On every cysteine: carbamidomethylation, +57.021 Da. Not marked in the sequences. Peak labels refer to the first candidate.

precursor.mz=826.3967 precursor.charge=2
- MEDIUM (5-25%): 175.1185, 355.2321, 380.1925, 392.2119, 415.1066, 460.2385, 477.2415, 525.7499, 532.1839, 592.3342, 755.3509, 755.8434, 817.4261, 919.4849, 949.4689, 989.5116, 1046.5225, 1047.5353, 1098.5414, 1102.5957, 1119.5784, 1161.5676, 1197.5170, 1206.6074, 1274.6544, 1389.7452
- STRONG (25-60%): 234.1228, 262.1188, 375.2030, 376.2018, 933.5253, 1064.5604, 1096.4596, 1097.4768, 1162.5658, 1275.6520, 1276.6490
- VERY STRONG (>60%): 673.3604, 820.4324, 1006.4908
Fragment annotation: 392.2119 -> y4, 592.3342 -> y6, 820.4324 -> y8, 933.5253 -> y9, 1064.5604 -> y10, 1047.5353 -> y10-NH3
ID: ESENQMLDLTVTGSK, good
Modified residues: none | Elemental formula: C67H114N18O28S | Precursor error: +1.1 ppm | Matched intensity: 18% | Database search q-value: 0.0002 | Measured neutral mass: 1650.779 Da | Residues whose order the peaks leave open: E1-Q5, D8-L9, T10-V11, T12-K15
Probable second peptide in the scan: VDDDSLGEFPVTNSR, charge 2, m/z 825.88; its peaks: 175.1185 -> y1, 477.2415 -> y4, 532.1839 -> b5, 673.3604 -> y6, 949.4689 -> y8, 1006.4908 -> y9, 1119.5784 -> y10, 1206.6074 -> y11

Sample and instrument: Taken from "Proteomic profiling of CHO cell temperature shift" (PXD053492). Material from Cricetulus griseus was analysed. The digest was prepared with trypsin. Tandem mass spectra were obtained on Orbitrap Eclipse by means of HCD fragmentation.